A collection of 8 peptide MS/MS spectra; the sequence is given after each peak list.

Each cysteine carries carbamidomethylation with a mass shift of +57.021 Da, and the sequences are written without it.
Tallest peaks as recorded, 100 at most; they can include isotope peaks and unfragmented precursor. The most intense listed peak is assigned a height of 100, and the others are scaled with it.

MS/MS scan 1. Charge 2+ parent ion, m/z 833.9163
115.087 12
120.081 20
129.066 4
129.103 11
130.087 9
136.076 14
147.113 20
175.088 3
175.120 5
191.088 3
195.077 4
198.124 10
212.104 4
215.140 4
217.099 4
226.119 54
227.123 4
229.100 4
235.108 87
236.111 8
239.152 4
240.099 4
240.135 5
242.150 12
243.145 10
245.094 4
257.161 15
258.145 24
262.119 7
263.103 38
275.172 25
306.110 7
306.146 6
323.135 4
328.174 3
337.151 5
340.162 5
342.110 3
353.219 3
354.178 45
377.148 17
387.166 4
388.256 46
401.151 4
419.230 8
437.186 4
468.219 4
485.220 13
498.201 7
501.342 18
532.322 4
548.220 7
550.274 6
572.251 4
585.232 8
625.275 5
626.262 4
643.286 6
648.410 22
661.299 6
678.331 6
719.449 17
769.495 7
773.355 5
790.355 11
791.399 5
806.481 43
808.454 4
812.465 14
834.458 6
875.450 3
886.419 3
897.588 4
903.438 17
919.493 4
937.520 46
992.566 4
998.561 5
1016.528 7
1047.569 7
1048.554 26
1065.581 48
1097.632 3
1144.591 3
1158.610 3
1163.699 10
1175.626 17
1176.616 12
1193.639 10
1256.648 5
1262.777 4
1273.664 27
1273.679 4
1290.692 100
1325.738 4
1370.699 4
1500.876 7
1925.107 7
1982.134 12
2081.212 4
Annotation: 147.113 = y1+ | 275.172 = y2+ | 388.256 = y3+ | 501.342 = y4+ | 648.410 = y5+ | 719.449 = y6+ | 806.481 = y7+ | 937.520 = y8+ | 1065.581 = y9+ | 1193.639 = y10+ | 1290.692 = y11+ | 263.103 = b2+ | 377.148 = b3+ | 129.103 = y1-H2O+ | 130.087 = y1-NH3+ | 257.161 = y2-H2O+ | 258.145 = y2-NH3+ | 1047.569 = y9-H2O+ | 1048.554 = y9-NH3+ | 1175.626 = y10-H2O+ | 1273.664 = y11-NH3+ | 245.094 = b2-H2O+ | 585.232 = b5-NH3+ | 235.108 = a2+ | 198.124 = internal-PQ-CO | 212.104 = internal-NP | 226.119 = internal-PQ | 242.150 = internal-LQ | 262.119 = internal-FN | 306.146 = internal-SAF | 340.162 = internal-NPQ | 354.178 = internal-PQQ | 419.230 = internal-SAFI | 437.186 = internal-MSAF | 468.219 = internal-NPQQ | 485.220 = internal-PQQM | 572.251 = internal-PQQMS | 643.286 = internal-PQQMSA | 120.081 = F immonium | 227.123 = internal-PQ isotope | 236.111 = a2+ isotope
Likeliest peptide: DFNPQQMSAFILQK
Match confidence: 99%
PTMs: none; Mass error: -0.3 ppm; Observed mass: 1665.818 Da; Residues the ladder does not order: D1-F2

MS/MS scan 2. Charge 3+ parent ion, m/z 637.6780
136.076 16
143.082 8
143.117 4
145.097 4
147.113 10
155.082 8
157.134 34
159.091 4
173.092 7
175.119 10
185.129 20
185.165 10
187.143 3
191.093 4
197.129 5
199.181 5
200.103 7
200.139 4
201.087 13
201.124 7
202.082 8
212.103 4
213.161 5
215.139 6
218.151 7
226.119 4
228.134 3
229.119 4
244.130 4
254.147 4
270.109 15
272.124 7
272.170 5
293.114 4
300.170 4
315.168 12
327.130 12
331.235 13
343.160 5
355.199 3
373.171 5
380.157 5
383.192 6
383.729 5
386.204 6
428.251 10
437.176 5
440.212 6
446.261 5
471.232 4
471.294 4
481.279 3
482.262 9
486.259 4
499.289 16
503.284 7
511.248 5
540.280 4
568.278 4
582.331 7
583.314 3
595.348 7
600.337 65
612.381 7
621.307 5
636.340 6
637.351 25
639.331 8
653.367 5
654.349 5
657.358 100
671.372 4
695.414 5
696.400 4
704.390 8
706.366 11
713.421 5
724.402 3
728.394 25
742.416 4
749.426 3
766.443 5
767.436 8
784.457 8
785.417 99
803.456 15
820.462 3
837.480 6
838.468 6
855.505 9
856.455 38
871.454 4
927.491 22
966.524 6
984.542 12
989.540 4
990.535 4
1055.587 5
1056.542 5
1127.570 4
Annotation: 147.113 = y1+ | 218.151 = y2+ | 331.235 = y3+ | 446.261 = y4+ | 503.284 = y5+ | 600.337 = y6+ | 657.358 = y7+ | 728.394 = y8+ | 785.417 = y9+ | 856.455 = y10+ | 927.491 = y11+ | 1056.542 = y12+ | 1127.570 = y13+ | 185.129 = b2+ | 386.204 = b4+ | 499.289 = b5+ | 713.421 = b7+ | 784.457 = b8+ | 984.542 = b10+ | 200.139 = y2-H2O+ | 201.124 = y2-NH3+ | 428.251 = y4-H2O+ | 486.259 = y5-NH3+ | 582.331 = y6-H2O+ | 583.314 = y6-NH3+ | 254.147 = b3-H2O+ | 481.279 = b5-H2O+ | 482.262 = b5-NH3+ | 595.348 = b6-NH3+ | 695.414 = b7-H2O+ | 696.400 = b7-NH3+ | 766.443 = b8-H2O+ | 767.436 = b8-NH3+ | 837.480 = b9-H2O+ | 838.468 = b9-NH3+ | 966.524 = b10-H2O+ | 157.134 = a2+ | 471.294 = a5+ | 143.082 = internal-AA | 145.097 = internal-TA-CO | 155.082 = internal-GP | 173.092 = internal-TA | 187.143 = internal-LT-CO | 197.129 = internal-LT-H2O | 200.103 = internal-AAG | 201.087 = internal-AE | 202.082 = internal-SN | 212.103 = internal-GPG | 215.139 = internal-LT | 226.119 = internal-AGP | 228.134 = internal-NL | 229.119 = internal-DL | 244.130 = internal-TAA | 270.109 = internal-PGD | 272.124 = internal-AAE | 315.168 = internal-LSN | 327.130 = internal-GPGD | 343.160 = internal-AAEA | 373.171 = internal-TAAE | 383.192 = internal-PGDL
Likeliest peptide: ALSNLLTAAEAAGAGPGDLAK
Match confidence: 99%
PTMs: none; Mass error: +0.7 ppm; Observed mass: 1910.012 Da; Residues the ladder does not order: A1-L2, S3-N4, L6-T7

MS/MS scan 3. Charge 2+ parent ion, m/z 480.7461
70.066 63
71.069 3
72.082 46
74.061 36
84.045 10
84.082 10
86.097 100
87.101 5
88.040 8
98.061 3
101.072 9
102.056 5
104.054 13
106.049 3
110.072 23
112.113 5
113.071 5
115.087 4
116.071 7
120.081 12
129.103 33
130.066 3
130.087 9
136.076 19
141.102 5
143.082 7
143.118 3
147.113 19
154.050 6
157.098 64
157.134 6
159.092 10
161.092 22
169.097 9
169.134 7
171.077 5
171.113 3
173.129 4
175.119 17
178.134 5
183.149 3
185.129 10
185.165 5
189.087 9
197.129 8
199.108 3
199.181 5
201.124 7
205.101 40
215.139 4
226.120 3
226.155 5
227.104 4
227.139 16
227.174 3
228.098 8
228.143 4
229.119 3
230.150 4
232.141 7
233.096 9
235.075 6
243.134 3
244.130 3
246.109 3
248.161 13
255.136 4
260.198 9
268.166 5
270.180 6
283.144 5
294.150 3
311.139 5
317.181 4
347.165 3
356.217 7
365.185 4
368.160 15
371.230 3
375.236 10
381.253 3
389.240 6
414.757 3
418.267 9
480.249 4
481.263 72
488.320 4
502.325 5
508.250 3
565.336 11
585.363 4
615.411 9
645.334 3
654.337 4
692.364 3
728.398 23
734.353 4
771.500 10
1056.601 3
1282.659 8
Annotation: 147.113 = y1+ | 248.161 = y2+ | 418.267 = y4+ | 565.336 = y5+ | 728.398 = y6+ | 233.096 = b2+ | 129.103 = y1-H2O+ | 130.087 = y1-NH3+ | 230.150 = y2-H2O+ | 201.124 = y4-NH3++ | 74.061 = a1+ | 205.101 = a2+ | 368.160 = a3+ | 84.082 = K-NH3 immonium | 86.097 = L/I immonium | 104.054 = M immonium | 120.081 = F immonium | 136.076 = Y immonium | 87.101 = L/I immonium isotope
Likeliest peptide: TMYFGLTK
Match confidence: 99%
PTMs: none; Mass error: -1.0 ppm; Observed mass: 959.478 Da; Residues the ladder does not order: T1-M2, G5-L6

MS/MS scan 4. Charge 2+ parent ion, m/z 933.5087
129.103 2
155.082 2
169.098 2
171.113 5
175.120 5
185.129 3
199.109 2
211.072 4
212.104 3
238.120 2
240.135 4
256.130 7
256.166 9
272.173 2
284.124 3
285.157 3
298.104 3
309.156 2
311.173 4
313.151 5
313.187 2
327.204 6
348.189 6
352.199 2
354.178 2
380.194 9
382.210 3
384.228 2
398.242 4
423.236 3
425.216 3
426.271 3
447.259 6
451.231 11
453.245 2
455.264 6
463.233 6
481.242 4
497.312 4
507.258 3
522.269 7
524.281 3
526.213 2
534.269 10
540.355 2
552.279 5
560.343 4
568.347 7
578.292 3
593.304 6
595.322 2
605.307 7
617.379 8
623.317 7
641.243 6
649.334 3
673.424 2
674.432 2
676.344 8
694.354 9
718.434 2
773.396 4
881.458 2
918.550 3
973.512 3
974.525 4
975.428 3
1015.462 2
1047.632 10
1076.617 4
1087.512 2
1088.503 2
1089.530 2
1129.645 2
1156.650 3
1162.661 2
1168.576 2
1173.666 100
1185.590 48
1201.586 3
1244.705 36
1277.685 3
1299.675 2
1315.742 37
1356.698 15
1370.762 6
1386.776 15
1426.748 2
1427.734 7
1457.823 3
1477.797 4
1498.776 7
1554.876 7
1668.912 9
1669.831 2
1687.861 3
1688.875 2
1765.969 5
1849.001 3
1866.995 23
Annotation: 175.120 = y1+ | 773.396 = y7+ | 973.512 = y9+ | 1185.590 = y11+ | 593.304 = y11++ | 1426.748 = y14+ | 185.129 = b2+ | 256.166 = b3+ | 568.347 = b7+ | 1168.576 = y11-NH3+ | 540.355 = a7+
Likeliest peptide: IAAIAAGLPDTVAGVQENR
Match confidence: 90%
PTMs: none; Mass error: +1.2 ppm; Observed mass: 1865.003 Da; Residues the ladder does not order: I1-A2, I4-A5, A6-G7, P9-D10, T11-V12, A13-N18

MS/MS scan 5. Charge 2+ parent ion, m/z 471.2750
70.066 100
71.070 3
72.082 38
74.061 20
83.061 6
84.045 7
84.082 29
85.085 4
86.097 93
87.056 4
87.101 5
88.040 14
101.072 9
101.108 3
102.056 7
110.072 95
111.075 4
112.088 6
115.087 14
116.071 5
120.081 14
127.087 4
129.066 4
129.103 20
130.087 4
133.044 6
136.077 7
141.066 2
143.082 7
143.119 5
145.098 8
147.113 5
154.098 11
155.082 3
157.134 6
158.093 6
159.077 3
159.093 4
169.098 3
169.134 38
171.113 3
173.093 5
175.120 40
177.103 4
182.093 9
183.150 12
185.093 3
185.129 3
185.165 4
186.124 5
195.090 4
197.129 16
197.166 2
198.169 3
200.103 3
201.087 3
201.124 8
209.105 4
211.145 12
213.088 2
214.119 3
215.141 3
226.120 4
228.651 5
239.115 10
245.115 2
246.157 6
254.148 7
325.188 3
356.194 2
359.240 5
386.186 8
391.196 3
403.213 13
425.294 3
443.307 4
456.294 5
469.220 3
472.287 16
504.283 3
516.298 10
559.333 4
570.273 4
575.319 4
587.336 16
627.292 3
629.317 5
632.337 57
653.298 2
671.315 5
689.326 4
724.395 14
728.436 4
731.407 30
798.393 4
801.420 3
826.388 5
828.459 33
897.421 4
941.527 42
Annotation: 175.120 = y1+ | 391.196 = y3+ | 504.283 = y4+ | 575.319 = y5+ | 632.337 = y6+ | 731.407 = y7+ | 828.459 = y8+ | 211.145 = b2+ | 158.093 = y1-NH3+ | 183.150 = a2+ | 325.188 = internal-PVGA | 70.066 = P immonium | 72.082 = V immonium | 74.061 = T immonium | 86.097 = L/I immonium | 88.040 = D immonium | 112.088 = R-NH3 immonium | 71.070 = P immonium isotope | 87.101 = L/I immonium isotope
Likeliest peptide: IPVGALTDR
Match confidence: 99%
PTMs: none; Mass error: +1.3 ppm; Observed mass: 940.535 Da; Residues the ladder does not order: T7-D8

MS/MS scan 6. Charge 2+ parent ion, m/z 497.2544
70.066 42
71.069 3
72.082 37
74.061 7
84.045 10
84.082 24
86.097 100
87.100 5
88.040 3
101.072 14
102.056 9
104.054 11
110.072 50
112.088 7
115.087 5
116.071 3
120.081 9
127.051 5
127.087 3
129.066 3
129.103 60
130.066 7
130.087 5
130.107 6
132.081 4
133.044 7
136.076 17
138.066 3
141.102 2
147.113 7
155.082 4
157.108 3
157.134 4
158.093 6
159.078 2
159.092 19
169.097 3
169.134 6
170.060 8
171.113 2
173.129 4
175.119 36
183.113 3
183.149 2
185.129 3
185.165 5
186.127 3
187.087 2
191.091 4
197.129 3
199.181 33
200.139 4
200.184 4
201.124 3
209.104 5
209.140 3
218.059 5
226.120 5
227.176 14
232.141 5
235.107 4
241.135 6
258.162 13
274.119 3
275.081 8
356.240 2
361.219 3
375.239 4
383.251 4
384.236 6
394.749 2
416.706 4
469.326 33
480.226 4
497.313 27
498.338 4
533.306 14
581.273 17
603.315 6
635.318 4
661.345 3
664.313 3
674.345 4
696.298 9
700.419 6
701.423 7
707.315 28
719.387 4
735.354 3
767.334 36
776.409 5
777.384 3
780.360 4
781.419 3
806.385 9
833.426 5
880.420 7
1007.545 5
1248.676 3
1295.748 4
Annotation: 175.119 = y1+ | 480.226 = y4+ | 581.273 = y5+ | 696.298 = y6+ | 767.334 = y7+ | 880.420 = y8+ | 227.176 = b2+ | 157.108 = y1-H2O+ | 158.093 = y1-NH3+ | 199.181 = a2+ | 74.061 = T immonium | 86.097 = L/I immonium | 88.040 = D immonium | 104.054 = M immonium | 112.088 = R-NH3 immonium | 87.100 = L/I immonium isotope | 200.184 = a2+ isotope
Likeliest peptide: LLADTSMSR
Match confidence: 99%
PTMs: none; Mass error: -1.8 ppm; Observed mass: 992.494 Da; Residues the ladder does not order: S6-S8

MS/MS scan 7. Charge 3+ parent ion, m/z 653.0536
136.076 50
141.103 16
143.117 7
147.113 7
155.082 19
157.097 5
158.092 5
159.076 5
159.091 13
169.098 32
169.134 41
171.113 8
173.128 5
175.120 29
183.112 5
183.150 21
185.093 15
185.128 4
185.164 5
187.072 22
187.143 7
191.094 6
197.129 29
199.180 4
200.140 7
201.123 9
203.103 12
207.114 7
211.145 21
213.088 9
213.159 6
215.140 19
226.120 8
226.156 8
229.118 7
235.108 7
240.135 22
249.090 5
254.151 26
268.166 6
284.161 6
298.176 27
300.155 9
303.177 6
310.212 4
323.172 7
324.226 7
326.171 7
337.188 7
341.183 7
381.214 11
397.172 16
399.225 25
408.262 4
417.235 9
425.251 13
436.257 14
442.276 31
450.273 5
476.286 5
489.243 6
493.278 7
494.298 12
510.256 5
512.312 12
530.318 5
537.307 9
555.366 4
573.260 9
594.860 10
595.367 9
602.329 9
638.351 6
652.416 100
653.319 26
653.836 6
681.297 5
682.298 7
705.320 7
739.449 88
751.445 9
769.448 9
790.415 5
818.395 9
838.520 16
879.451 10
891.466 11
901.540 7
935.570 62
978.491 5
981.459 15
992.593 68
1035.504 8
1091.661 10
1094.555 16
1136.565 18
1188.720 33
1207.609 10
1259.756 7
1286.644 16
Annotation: 175.120 = y1+ | 442.276 = y4+ | 555.366 = y5+ | 739.449 = y7+ | 838.520 = y8+ | 935.570 = y9+ | 992.593 = y10+ | 1091.661 = y11+ | 1188.720 = y12+ | 594.860 = y12++ | 1259.756 = y13+ | 203.103 = b2+ | 417.235 = b4+ | 530.318 = b5+ | 769.448 = b8+ | 158.092 = y1-NH3+ | 425.251 = y4-NH3+ | 185.093 = b2-H2O+ | 298.176 = b3-H2O+ | 399.225 = b4-H2O+ | 512.312 = b5-H2O+ | 751.445 = b8-H2O+ | 240.135 = internal-PAA | 254.151 = internal-PVG | 268.166 = internal-APV | 284.161 = internal-PVS | 337.188 = internal-PAAP | 341.183 = internal-GPVS | 381.214 = internal-PVSP | 436.257 = internal-PAAPV | 450.273 = internal-PVGPV | 493.278 = internal-PAAPVG | 494.298 = internal-PVSPL | 537.307 = internal-PVGPVS | 595.367 = y12++ isotope
Likeliest peptide: TTLTLPAAPVGPVSPLPAVR
Match confidence: 99%
PTMs: none; Mass error: -0.9 ppm; Observed mass: 1956.139 Da; Residues the ladder does not order: L3-T4, P6-A7, S14-P15, P17-V19

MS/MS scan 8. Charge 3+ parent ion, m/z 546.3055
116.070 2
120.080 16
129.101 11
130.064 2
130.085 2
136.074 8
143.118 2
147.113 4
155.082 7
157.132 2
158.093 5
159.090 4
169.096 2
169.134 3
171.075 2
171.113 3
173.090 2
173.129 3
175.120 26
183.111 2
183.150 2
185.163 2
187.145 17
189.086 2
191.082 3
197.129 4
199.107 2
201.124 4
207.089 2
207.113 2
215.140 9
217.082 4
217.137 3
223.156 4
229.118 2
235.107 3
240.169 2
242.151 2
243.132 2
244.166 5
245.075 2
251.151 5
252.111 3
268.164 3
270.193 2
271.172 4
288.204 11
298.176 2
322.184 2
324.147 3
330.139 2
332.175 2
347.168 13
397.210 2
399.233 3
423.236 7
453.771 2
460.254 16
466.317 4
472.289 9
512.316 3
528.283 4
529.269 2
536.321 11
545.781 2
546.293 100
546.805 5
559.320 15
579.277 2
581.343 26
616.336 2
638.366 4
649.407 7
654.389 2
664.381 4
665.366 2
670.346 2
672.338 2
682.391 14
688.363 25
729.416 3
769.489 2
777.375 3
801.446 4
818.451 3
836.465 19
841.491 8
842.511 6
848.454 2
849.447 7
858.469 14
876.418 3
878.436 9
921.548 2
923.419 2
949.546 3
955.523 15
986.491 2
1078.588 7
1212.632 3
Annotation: 175.120 = y1+ | 347.168 = y3+ | 460.254 = y4+ | 559.320 = y5+ | 688.363 = y6+ | 801.446 = y7+ | 858.469 = y8+ | 955.523 = y9+ | 270.193 = b2+ | 466.317 = b4+ | 581.343 = b5+ | 682.391 = b6+ | 836.465 = b8+ | 949.546 = b9+ | 1078.588 = b10+ | 158.093 = y1-NH3+ | 330.139 = y3-NH3+ | 670.346 = y6-H2O+ | 664.381 = b6-H2O+ | 665.366 = b6-NH3+ | 818.451 = b8-H2O+ | 921.548 = a9+ | 143.118 = internal-GI-CO | 155.082 = internal-PG | 169.134 = internal-PV-CO | 171.113 = internal-GI | 189.086 = internal-DT-CO | 197.129 = internal-PV | 199.107 = internal-TP | 201.124 = internal-EV-CO | 215.140 = internal-IE-CO | 217.082 = internal-DT | 229.118 = internal-EV | 243.132 = internal-IE | 268.164 = internal-PGI | 397.210 = internal-PGIE
Likeliest peptide: RLPVDTPGIEVIGDR
Match confidence: 99%
PTMs: none; Mass error: +0.2 ppm; Observed mass: 1635.895 Da; Residues the ladder does not order: R1-L2, P3-V4, G13-D14

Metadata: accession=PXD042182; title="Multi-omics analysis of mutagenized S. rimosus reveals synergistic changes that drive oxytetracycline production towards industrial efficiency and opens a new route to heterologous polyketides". The sample was obtained from Streptomyces rimosus subsp. rimosus. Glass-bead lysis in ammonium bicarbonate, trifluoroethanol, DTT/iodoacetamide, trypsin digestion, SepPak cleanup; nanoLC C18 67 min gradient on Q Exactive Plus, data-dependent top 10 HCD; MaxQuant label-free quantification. Proteolysis was carried out with trypsin. Fragments with a clear isotope pattern were recalculated as singly charged ions.